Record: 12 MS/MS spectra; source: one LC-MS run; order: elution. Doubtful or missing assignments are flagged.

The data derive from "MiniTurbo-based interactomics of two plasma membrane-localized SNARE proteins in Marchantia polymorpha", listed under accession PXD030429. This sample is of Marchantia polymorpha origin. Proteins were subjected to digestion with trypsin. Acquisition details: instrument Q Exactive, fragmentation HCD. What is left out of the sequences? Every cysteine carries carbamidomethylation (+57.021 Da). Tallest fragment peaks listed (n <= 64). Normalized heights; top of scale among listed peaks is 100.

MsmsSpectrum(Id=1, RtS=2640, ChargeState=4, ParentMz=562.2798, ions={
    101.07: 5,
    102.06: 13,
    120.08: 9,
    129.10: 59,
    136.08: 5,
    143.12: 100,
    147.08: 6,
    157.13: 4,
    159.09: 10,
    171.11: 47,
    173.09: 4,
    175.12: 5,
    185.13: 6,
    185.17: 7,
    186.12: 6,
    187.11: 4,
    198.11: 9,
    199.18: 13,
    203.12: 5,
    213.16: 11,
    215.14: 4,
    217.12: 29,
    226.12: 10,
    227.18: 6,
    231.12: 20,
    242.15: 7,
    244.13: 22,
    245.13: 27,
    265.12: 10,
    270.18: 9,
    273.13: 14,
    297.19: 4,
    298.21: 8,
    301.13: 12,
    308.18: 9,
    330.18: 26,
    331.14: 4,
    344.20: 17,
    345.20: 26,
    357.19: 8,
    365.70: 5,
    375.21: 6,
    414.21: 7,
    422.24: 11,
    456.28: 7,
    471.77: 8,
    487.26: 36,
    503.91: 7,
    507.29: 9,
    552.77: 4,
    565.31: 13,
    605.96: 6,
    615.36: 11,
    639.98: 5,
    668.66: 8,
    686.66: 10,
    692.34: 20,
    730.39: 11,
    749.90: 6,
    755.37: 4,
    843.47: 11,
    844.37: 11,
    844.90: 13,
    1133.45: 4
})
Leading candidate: GLASTKGDEDEEAVLDKPASGR as its M+1 isotope, high
Chemical formula: C92H153N27O38; Theoretical neutral mass: 2244.0870 Da; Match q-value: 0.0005
Annotation: 102.06 (imm. E) | 143.12 (a2) | 171.11 (b2) | 175.12 (y1) | 242.15 (b3) | 244.13 (y7(3+)) | 297.19 (internal KPA) | 308.18 (b7(2+)) | 365.70 (b8(2+)) | 422.24 (y8(2+)) | 471.77 (y9(2+)) | 487.26 (y5) | 507.29 (y10(2+)) | 605.96 (y17(3+)) | 615.36 (y6) | 668.66 (y19(3+)) | 692.34 (y20(3+)) | 843.47 (y8)

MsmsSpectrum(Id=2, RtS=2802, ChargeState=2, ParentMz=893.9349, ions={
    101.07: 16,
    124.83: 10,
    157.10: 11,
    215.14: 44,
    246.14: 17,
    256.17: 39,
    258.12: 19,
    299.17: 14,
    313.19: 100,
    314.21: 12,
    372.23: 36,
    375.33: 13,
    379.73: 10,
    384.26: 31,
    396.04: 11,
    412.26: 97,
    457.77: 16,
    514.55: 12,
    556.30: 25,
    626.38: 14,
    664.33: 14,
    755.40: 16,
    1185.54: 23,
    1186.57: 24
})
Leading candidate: GVVMNVNADQNSPSPAGK as its M+2 isotope, fairly high
Chemical formula: C73H121N23O27S; Theoretical neutral mass: 1783.8523 Da; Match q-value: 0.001
Annotation: 101.07 (imm. Q) | 157.10 (b2) | 256.17 (b3) | 372.23 (y4) | 556.30 (y6) | 1185.54 (y12)

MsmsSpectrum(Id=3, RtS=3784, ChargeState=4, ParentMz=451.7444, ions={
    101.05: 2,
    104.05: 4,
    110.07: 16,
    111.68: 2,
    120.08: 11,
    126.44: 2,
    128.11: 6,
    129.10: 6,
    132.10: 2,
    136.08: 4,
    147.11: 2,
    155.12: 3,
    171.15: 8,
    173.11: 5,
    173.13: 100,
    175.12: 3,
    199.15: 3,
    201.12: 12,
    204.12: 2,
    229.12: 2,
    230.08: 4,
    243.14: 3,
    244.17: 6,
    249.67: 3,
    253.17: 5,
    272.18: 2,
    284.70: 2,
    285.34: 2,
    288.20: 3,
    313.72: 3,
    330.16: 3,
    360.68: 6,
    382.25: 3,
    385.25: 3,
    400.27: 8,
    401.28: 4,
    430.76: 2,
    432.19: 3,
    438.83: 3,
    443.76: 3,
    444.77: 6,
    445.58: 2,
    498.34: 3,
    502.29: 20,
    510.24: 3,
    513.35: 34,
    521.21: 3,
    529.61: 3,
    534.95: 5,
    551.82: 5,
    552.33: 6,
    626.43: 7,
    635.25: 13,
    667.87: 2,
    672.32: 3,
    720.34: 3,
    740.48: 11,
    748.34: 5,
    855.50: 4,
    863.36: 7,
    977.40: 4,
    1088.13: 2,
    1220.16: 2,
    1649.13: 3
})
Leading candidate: SLDGPHGGNLDNLLRPK as its M+1 isotope, high
Chemical formula: C77H127N25O25; Theoretical neutral mass: 1801.9435 Da; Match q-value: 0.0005
Annotation: 110.07 (imm. H) | 129.10 (y1-H2O) | 147.11 (y1) | 173.13 (a2) | 201.12 (b2) | 229.12 (internal LD) | 230.08 (internal DN) | 244.17 (y2) | 313.72 (y5(2+)) | 400.27 (y3) | 513.35 (y4) | 534.95 (y15(3+)) | 626.43 (y5) | 740.48 (y6) | 855.50 (y7)

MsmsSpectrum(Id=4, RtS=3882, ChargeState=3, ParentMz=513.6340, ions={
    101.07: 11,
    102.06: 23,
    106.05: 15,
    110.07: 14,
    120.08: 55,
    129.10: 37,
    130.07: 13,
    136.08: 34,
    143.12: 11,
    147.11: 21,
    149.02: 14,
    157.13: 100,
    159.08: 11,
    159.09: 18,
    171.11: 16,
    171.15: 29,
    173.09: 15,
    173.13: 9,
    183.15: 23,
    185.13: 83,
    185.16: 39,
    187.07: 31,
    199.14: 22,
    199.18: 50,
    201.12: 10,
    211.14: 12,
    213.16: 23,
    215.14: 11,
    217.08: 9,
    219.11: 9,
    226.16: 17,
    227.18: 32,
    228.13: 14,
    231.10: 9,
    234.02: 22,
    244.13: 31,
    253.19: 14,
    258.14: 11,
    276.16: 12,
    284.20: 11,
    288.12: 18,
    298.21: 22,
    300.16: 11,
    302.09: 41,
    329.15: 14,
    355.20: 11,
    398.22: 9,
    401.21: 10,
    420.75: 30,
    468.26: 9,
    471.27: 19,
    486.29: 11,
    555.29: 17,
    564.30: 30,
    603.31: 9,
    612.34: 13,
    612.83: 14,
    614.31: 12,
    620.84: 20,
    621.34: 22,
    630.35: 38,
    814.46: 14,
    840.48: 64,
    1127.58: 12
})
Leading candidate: ALILGETPLPKEEK as its M+1 isotope, high
Chemical formula: C70H120N16O22; Theoretical neutral mass: 1536.8763 Da; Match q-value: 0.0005
Annotation: 102.06 (imm. E) | 129.10 (y1-H2O) | 147.11 (y1) | 157.13 (a2) | 185.13 (b2) | 258.14 (y2-H2O) | 276.16 (y2) | 284.20 (internal ILG) | 288.12 (internal GET) | 298.21 (b3) | 300.16 (internal LGE) | 355.20 (internal PKE) | 401.21 (internal LGET) | 420.75 (y7(2+)) | 471.27 (y8(2+)) | 555.29 (y10-H2O(2+)) | 564.30 (y10(2+)) | 612.34 (y5-H2O) | 620.84 (y11(2+)) | 621.34 (y11(2+) isotope) | 630.35 (y5) | 840.48 (y7)

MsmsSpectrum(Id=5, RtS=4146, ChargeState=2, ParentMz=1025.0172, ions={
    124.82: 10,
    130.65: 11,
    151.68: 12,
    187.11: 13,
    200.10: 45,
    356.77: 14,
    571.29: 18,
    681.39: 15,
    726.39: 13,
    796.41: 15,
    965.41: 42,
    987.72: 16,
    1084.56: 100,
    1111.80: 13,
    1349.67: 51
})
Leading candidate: AQVSNAQPDDLIDFHHLK as its M+1 isotope, fairly high
Chemical formula: C90H138N26O29; Theoretical neutral mass: 2047.0123 Da; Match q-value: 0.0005
Annotation: 200.10 (b2) | 571.29 (b6) | 681.39 (y5) | 796.41 (y6) | 1349.67 (y11)

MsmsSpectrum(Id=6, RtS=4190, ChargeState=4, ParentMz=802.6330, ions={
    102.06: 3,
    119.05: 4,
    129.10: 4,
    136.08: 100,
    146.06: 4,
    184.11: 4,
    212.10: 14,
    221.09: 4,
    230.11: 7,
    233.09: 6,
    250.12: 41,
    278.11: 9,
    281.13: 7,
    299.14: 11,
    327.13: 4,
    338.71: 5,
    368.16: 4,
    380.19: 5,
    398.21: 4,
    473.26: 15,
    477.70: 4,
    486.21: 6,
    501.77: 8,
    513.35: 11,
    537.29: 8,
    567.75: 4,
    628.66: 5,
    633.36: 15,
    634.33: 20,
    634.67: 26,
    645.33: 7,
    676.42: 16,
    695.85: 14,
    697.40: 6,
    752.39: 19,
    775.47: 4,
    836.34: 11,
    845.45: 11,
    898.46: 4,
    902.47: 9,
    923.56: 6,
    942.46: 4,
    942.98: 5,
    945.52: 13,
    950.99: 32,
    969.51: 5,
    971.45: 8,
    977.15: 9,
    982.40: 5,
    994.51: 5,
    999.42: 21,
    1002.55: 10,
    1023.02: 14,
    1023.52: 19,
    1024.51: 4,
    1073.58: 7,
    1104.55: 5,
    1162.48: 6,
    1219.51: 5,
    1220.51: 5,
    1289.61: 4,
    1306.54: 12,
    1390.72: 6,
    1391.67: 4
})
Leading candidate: NYGERDTYYGSPNSVLTSEAGPGDYPIRK as its M+1 isotope, high
Chemical formula: C140H208N38O49; Theoretical neutral mass: 3205.4952 Da; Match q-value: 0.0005
Annotation: 102.06 (imm. E) | 129.10 (y1-H2O) | 136.08 (imm. Y) | 184.11 (internal PN-CO) | 212.10 (internal PN) | 221.09 (internal YG) | 250.12 (a2) | 278.11 (b2) | 281.13 (internal SPN-H2O) | 299.14 (internal SPN) | 327.13 (internal YY) | 338.71 (y5(2+)) | 368.16 (b6(2+)) | 398.21 (internal PNSV) | 473.26 (y8(2+)) | 501.77 (y9(2+)) | 513.35 (y4) | 537.29 (y10(2+)) | 634.33 (y18(3+)) | 634.67 (y18(3+) isotope) | 645.33 (y12(2+)) | 676.42 (y5) | 695.85 (y13(2+)) | 752.39 (y14(2+)) | 845.45 (y16(2+)) | 902.47 (y17(2+)) | 945.52 (y8) | 950.99 (y18(2+)) | 977.15 (y27(3+)) | 982.40 (b8-NH3) | 994.51 (y19(2+)) | 999.42 (b8) | 1023.02 (y20(2+)) | 1023.52 (y20(2+) isotope) | 1073.58 (y10) | 1104.55 (y21(2+)) | 1162.48 (b9) | 1219.51 (b10) | 1220.51 (b10 isotope) | 1306.54 (b11)

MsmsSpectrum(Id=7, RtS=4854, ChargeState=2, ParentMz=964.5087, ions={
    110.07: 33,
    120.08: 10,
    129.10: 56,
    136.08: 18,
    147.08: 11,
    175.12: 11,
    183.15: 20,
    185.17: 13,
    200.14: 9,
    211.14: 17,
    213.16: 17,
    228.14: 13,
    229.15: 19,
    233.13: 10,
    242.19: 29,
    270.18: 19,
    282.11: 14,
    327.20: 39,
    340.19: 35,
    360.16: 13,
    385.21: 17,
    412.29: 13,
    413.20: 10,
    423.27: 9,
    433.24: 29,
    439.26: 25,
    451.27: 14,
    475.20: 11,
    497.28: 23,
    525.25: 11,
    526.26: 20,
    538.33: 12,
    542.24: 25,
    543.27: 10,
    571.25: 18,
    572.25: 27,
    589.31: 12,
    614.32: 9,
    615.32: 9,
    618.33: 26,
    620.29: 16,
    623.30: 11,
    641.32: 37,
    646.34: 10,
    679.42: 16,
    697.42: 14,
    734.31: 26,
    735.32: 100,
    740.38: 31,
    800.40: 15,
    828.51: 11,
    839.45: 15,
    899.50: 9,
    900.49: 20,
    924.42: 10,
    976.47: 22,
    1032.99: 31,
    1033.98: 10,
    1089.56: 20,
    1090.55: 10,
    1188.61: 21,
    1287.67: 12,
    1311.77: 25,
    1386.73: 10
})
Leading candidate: DSPLEVVVINDTGGVKQAS, fairly high
Chemical formula: C82H138N22O31; Theoretical neutral mass: 1926.9898 Da; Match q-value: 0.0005; Peptide ends: one end was not made by the enzyme
Annotation: 282.11 (b3-H2O) | 327.20 (internal VIN) | 340.19 (internal PLE) | 385.21 (a4) | 413.20 (b4) | 433.24 (y4) | 538.33 (internal PLEVV) | 542.24 (b5) | 623.30 (b6-H2O) | 641.32 (b6) | 646.34 (y7) | 740.38 (b7) | 839.45 (b8) | 976.47 (y10) | 1089.56 (y11) | 1188.61 (y12) | 1287.67 (y13) | 1386.73 (y14)

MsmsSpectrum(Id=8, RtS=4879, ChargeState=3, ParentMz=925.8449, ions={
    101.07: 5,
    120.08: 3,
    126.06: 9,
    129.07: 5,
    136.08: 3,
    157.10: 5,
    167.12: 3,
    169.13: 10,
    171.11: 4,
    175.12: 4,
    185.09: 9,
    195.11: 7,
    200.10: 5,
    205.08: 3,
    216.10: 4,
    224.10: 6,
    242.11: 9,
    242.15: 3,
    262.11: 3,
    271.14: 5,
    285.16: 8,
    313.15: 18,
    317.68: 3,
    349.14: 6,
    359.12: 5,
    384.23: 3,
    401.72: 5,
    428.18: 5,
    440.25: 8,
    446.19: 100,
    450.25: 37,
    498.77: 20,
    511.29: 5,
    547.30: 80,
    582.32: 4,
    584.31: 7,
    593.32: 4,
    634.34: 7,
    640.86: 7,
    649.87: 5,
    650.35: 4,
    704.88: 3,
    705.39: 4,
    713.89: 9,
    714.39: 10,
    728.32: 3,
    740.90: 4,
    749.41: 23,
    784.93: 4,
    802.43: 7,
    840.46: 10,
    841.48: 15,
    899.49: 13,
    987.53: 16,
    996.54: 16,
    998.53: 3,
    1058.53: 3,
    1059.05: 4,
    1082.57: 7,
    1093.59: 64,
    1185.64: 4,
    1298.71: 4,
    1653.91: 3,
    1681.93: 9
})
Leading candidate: AVVLRGEDFPTLQAALPPPPAPPQHR as its M+1 isotope, high
Chemical formula: C127H200N36O34; Theoretical neutral mass: 2773.5028 Da; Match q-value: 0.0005
Annotation: 101.07 (imm. Q) | 120.08 (imm. F) | 167.12 (internal PP-CO) | 171.11 (b2) | 175.12 (y1) | 195.11 (internal PP) | 200.10 (internal QA) | 242.15 (internal LQ) | 271.14 (internal QAA) | 317.68 (y5(2+)) | 384.23 (internal LQAA) | 401.72 (y7(2+)) | 440.25 (internal PTLQ) | 450.25 (y8(2+)) | 498.77 (y9(2+)) | 511.29 (internal PTLQA) | 547.30 (y10(2+)) | 582.32 (internal PTLQAA) | 584.31 (b11-H2O(2+)) | 593.32 (b11(2+)) | 634.34 (y5) | 640.86 (b12-H2O(2+)) | 649.87 (b12(2+)) | 704.88 (b13-H2O(2+)) | 705.39 (y6) | 713.89 (b13(2+)) | 714.39 (b13(2+) isotope) | 740.90 (b14-NH3(2+)) | 749.41 (b14(2+)) | 784.93 (b15(2+)) | 802.43 (y7) | 840.46 (b8) | 899.49 (y8) | 987.53 (b9) | 996.54 (y9) | 1093.59 (y10) | 1185.64 (b11) | 1298.71 (b12) | 1681.93 (b16)

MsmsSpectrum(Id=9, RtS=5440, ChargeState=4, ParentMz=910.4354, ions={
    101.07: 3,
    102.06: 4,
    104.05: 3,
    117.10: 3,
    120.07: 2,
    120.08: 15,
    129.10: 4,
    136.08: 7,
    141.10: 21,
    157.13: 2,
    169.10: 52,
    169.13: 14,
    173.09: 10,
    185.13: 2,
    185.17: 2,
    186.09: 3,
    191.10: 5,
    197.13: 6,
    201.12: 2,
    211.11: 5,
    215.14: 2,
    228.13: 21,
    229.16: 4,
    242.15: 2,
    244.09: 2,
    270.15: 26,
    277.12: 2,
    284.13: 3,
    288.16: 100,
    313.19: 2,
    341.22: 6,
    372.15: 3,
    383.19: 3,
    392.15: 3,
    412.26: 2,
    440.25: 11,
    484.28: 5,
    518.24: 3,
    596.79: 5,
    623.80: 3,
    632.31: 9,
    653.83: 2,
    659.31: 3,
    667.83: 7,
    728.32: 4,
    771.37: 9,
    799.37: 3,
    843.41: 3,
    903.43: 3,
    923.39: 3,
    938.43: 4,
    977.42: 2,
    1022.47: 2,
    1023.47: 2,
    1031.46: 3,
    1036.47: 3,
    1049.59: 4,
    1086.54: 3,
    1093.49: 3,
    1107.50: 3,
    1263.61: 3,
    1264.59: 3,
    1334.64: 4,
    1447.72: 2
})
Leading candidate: VQLADKYMNEAALGDANADAIAQGNFFEDAPVPAT as its M+1 isotope, fairly high
Chemical formula: C159H241N41O55S; Theoretical neutral mass: 3636.7042 Da; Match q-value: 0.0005
Annotation: 101.07 (imm. Q) | 102.06 (y1-H2O) | 104.05 (imm. M) | 120.07 (y1) | 120.08 (imm. F) | 136.08 (imm. Y) | 141.10 (internal AP-CO) | 157.13 (internal LA-CO) | 169.10 (internal AP) | 169.13 (internal PV-CO) | 173.09 (y2-H2O) | 185.13 (internal LA) | 186.09 (internal AN) | 191.10 (y2) | 197.13 (internal PV) | 211.11 (b2-NH3) | 228.13 (b2) | 242.15 (internal QL) | 244.09 (internal NE) | 270.15 (y3-H2O) | 277.12 (internal FE) | 284.13 (internal DAP) | 288.16 (y3) | 313.19 (internal QLA) | 341.22 (b3) | 372.15 (internal DANA) | 383.19 (internal DAPV) | 392.15 (internal FED) | 412.26 (b4) | 484.28 (y5) | 596.79 (b10(2+)) | 623.80 (b11-NH3(2+)) | 632.31 (b11(2+)) | 659.31 (b12-NH3(2+)) | 667.83 (b12(2+)) | 938.43 (b18(2+)) | 1022.47 (b20-H2O(2+)) | 1263.61 (b11) | 1264.59 (y12) | 1334.64 (b12) | 1447.72 (b13)

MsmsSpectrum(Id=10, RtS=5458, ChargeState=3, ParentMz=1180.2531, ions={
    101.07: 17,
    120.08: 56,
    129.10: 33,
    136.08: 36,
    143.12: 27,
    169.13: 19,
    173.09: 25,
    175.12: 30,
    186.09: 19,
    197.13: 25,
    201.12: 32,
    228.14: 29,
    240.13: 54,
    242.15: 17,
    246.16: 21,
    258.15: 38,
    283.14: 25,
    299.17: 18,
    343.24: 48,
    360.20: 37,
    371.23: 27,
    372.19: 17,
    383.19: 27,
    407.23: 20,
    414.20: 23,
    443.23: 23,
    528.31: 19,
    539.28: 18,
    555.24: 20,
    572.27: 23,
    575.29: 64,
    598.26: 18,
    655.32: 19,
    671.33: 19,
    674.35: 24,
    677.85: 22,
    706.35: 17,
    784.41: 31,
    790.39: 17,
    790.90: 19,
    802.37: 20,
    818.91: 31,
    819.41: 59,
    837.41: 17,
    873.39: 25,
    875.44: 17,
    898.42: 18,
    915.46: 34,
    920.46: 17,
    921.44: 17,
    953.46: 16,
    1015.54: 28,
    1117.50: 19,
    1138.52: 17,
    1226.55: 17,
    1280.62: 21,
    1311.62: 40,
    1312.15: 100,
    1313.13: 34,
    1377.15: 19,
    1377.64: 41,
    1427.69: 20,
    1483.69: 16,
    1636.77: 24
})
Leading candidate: ISGINAEVMPGQWEFQIGPAGPLETGDHVM(+15.99)IAR as its M+2 isotope, medium; or ISGINAEVMPGQWEFQ(+0.98)IGPAGPLETGDHVM(+15.99)IAR as its M+1 isotope, very low; or ISGINAEVMPGQ(+0.98)WEFQIGPAGPLETGDHVM(+15.99)IAR as its M+1 isotope, very low
Either deamidation, or the instrument picked a heavier isotope.
Annotation (top candidate): 101.07 (imm. Q) | 120.08 (imm. F) | 175.12 (y1) | 201.12 (b2) | 240.13 (b3-H2O) | 246.16 (y2) | 258.15 (b3) | 283.14 (internal PGQ) | 299.17 (internal INA) | 343.24 (a4) | 371.23 (b4) | 372.19 (internal SGIN) | 414.20 (internal NAEV) | 539.28 (b6-NH3) | 674.35 (y13-CH4SO(2+)) | 677.85 (y12(2+)) | 706.35 (y13(2+)) | 784.41 (b8) | 790.39 (y15(2+)) | 790.90 (y15(2+) isotope) | 818.91 (y16(2+)) | 819.41 (y16(2+) isotope) | 875.44 (y17(2+)) | 898.42 (b9-NH3) | 915.46 (b9) | 1311.62 (y24(2+)) | 1377.15 (y25(2+)) | 1377.64 (y25(2+) isotope)

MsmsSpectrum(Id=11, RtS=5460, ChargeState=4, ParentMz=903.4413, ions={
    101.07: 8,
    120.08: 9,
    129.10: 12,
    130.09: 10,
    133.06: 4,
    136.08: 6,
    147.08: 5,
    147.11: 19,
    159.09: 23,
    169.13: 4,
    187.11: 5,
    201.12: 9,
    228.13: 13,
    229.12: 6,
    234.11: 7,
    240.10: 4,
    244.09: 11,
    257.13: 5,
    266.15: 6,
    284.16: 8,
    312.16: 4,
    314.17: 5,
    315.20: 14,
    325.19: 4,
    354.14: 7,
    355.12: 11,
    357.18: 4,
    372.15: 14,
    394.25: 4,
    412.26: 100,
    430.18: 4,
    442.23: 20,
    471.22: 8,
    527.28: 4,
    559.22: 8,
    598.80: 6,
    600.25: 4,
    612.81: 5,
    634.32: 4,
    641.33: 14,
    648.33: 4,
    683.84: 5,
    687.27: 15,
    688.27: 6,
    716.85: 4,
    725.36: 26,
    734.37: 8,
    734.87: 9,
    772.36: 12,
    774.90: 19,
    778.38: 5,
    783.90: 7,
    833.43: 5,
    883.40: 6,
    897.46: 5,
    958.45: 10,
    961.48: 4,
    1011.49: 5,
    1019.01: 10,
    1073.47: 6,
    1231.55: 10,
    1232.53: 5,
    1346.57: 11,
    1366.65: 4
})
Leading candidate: SPNMEQPVKNVAATVVQQDLLDGTDWMNDPPAK as its M+2 isotope, high
Chemical formula: C155H246N42O53S2; Theoretical neutral mass: 3607.7287 Da; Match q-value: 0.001
Annotation: 101.07 (imm. Q) | 129.10 (y1-H2O) | 130.09 (y1-NH3) | 147.11 (y1) | 159.09 (imm. W) | 201.12 (y2-NH3) | 228.13 (internal VQ) | 229.12 (internal DL) | 244.09 (internal QD) | 257.13 (internal QQ) | 266.15 (internal PPA) | 312.16 (y6-H2O(2+)) | 315.20 (y3) | 325.19 (internal QPV) | 357.18 (internal QDL) | 372.15 (internal QQD) | 394.25 (y4-H2O) | 412.26 (y4) | 430.18 (b4) | 471.22 (y8-NH3(2+)) | 527.28 (y5) | 559.22 (b5) | 600.25 (internal PNMEQ) | 612.81 (b11(2+)) | 641.33 (y6) | 648.33 (b12(2+)) | 683.84 (b13(2+)) | 687.27 (b6) | 725.36 (b14-H2O(2+)) | 734.37 (b14(2+)) | 734.87 (b14(2+) isotope) | 772.36 (y7) | 774.90 (b15-H2O(2+)) | 783.90 (b15(2+)) | 833.43 (b16(2+)) | 883.40 (b8) | 897.46 (b17(2+)) | 958.45 (y8) | 961.48 (b18(2+)) | 1011.49 (b9) | 1019.01 (b19(2+)) | 1073.47 (y9) | 1231.55 (y11) | 1346.57 (y12)

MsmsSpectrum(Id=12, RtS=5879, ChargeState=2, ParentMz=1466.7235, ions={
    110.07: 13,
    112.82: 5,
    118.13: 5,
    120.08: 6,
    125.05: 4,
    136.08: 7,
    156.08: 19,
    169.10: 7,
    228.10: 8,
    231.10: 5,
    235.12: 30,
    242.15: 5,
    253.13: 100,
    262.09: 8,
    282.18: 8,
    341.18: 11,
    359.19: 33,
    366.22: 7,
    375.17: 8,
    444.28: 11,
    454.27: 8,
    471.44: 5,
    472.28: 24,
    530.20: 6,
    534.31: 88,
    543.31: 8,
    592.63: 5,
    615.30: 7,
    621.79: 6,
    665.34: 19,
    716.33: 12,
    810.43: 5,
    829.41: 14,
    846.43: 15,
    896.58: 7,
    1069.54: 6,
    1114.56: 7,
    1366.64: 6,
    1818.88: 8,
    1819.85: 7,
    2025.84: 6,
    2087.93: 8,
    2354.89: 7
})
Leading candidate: GSTLIINM(+15.99)PGNPNAVAECLDALMPALPH, fairly high
Chemical formula: C126H206N34O40S3; Theoretical neutral mass: 2931.4293 Da; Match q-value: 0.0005; Peptide ends: one end was not made by the enzyme
Annotation: 110.07 (imm. H) | 156.08 (y1) | 169.10 (internal PA) | 228.10 (b3-H2O) | 235.12 (y2-H2O) | 242.15 (internal AVA) | 253.13 (y2) | 262.09 (internal NM(+15.99)) | 282.18 (internal PAL) | 341.18 (b4-H2O) | 359.19 (b4) | 366.22 (y3) | 444.28 (a5) | 454.27 (b5-H2O) | 472.28 (b5) | 534.31 (y5) | 665.34 (y6) | 829.41 (b8-NH3) | 846.43 (b8) | 1114.56 (b11) | 1366.64 (y12) | 1818.88 (y17)